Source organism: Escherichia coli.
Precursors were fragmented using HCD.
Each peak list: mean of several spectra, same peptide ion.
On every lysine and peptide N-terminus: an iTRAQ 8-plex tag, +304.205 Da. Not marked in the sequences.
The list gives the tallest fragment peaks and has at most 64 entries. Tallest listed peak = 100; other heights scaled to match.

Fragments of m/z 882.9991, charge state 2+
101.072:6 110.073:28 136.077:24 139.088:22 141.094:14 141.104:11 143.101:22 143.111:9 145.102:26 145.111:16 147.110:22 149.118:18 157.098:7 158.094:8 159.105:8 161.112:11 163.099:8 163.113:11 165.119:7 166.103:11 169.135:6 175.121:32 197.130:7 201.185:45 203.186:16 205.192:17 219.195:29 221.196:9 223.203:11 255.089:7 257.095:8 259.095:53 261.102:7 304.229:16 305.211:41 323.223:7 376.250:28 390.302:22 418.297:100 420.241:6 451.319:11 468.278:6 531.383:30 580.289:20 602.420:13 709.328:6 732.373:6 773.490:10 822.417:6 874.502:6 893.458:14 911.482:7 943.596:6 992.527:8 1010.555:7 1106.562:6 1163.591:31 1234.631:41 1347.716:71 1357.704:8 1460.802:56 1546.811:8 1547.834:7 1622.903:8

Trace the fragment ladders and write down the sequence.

The uncharged mass of the precursor at m/z 882.9991 (2+) is 1763.984 Da.

Take water plus a proton (19.018) as the start and read the y series from the C-terminus:
y1 175.121: +156.103 = R
y(n) 580.289: +405.168 = an unassigned stretch
y(n) 709.328: +129.039 = E
y(n) 822.417: +113.089 = L/I
y(n) 893.458: +71.041 = A
y(n) 992.527: +99.069 = V
y(n) 1106.562: +114.035 = N
y(n) 1163.591: +57.029 = G
y(n) 1234.631: +71.040 = A
y(n) 1347.716: +113.085 = L/I
Gap from the last y ion to MH+: 417.27 = L/I with the terminal +304.21

b ions: N-terminus first, starting mass one proton (1.007):
b1 418.297: +417.290 = L/I with the terminal +304.21
b2 531.383: +113.086 = L/I
b3 602.420: +71.037 = A
b5 773.490: +171.070 = a gap that could be G + N
b7 943.596: +170.106 = a gap that could be A + V, or G + L/I

What the steps support is LLAGNVALE[405.168]R; they leave the rest open. L is written for L/I.

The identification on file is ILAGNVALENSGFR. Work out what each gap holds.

The gap of 405.168 is NSGF, calculated 405.165.
Calculated mass 1763.984 Da; observed 1763.984 Da.

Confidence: confident
Matched peaks:
  175.12 y1
  580.29 y5
  709.33 y6
  822.42 y7
  893.46 y8
  992.53 y9
  1106.56 y10
  1163.59 y11
  1234.63 y12
  1347.72 y13
  418.30 b1
  531.38 b2
  602.42 b3
  773.49 b5
  943.60 b7
  158.09 y1-NH3
  390.30 a1
  874.50 parent-NH3 2+
  305.21 tag ion